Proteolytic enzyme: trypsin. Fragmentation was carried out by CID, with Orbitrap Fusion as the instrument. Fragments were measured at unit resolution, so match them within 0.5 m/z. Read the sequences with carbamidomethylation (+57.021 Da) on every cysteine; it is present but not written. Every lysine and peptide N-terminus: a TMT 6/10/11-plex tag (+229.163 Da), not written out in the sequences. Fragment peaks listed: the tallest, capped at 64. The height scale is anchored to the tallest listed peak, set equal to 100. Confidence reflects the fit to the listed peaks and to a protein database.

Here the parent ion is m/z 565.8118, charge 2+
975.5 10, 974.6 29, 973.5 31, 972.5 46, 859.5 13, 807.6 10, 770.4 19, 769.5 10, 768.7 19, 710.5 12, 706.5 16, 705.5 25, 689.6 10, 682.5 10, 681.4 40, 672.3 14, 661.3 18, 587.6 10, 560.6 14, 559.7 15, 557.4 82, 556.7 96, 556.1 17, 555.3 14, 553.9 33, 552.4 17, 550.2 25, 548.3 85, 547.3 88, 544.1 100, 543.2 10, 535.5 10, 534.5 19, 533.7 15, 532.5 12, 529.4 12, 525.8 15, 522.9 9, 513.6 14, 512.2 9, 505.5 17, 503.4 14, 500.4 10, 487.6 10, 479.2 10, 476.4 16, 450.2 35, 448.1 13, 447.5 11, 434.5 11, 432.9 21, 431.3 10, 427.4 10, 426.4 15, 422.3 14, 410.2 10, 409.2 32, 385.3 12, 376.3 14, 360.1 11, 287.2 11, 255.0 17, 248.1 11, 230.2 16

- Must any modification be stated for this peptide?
  No, there is none to report.

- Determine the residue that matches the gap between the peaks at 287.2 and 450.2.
  The step is 163.0; tyrosine (Y) has residue mass 163.1 and matches it.

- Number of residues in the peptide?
  9 amino acid residues.

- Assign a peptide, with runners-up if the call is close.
  GYPGTPGPR (confidence 0.95)

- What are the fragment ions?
  556.7 is p-18^2+, 547.3 is b3, 681.4 is y7, 450.2 is b2, 705.5 is b5, 426.4 is y4, 422.3 is a2, 859.5 is b7, 529.4 is b3-18, 287.2 is b1, 682.5 is y7 isotope

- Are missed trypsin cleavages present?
  There are none.